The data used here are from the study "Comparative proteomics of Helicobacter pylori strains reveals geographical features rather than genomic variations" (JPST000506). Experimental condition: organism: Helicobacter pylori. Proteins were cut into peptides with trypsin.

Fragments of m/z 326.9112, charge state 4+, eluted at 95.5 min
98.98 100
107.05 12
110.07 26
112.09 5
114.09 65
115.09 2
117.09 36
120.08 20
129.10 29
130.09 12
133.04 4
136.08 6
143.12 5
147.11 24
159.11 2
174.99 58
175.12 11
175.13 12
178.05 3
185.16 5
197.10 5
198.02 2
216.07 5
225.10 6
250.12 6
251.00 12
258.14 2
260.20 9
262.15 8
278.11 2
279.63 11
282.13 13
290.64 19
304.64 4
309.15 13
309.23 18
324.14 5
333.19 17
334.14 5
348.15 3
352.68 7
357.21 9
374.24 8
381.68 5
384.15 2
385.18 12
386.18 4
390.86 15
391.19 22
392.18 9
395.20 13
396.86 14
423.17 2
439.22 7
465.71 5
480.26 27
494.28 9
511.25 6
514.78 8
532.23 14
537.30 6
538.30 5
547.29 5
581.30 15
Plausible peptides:
  LKDEDSHFASR (high)
Calculated mass: 1303.6157 Da
Mass error: +0.0 ppm
Backbone bonds with an ion: 7 of 10
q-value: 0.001
Protein match: Chaperone protein HtpG (htpG, P56116)
Explained peaks:
- 110.07: immonium H
- 112.09: immonium R-NH3
- 120.08: immonium F
- 175.12: y1
- 262.15: y2
- 333.19: y3
- 352.68: y6++
- 357.21: b3
- 465.71: y8-H2O++
- 480.26: y4
- 532.23: y9++